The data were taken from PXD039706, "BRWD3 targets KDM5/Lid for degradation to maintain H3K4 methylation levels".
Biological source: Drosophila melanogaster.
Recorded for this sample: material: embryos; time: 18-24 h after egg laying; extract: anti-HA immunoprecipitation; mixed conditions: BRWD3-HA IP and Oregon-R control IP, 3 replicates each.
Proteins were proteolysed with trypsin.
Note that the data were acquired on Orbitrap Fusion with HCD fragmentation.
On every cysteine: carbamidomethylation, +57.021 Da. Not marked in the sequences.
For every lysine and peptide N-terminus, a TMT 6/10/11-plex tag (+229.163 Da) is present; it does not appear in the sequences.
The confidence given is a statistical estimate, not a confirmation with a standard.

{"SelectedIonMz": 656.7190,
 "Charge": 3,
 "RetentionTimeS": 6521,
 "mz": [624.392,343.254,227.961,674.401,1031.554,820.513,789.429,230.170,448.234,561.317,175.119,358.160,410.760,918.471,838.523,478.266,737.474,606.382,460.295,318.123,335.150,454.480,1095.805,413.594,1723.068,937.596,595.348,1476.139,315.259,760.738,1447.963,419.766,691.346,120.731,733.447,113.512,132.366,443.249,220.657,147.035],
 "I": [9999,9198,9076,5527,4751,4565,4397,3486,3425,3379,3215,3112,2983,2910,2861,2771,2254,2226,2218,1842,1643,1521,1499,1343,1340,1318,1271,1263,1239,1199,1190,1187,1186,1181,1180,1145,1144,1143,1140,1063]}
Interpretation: IPPSITVLEDLIICR
Match probability: 0.99
Not ruled out: n/a
Mods: only the fixed ones
Chemical formula: C86[13C]4H155N20[15N]O25S
Share of listed intensity explained: 67%
Order not shown by the fragments: P2-S4
Fragment annotation: {"b4": 624.39, "b1": 343.25, "y5": 674.40, "y8": 1031.55, "b6-H2O": 820.51, "y6": 789.43, "whole tag": 230.17, "y3": 448.23, "y4": 561.32, "y1": 175.12, "int. LED": 358.16, "y7": 918.47, "b6": 838.52, "b5": 737.47, "b4-H2O": 606.38, "y2-NH3": 318.12, "y2": 335.15, "b7": 937.60, "int. PPSITV": 595.35, "a1": 315.26, "int. TVLE": 443.25}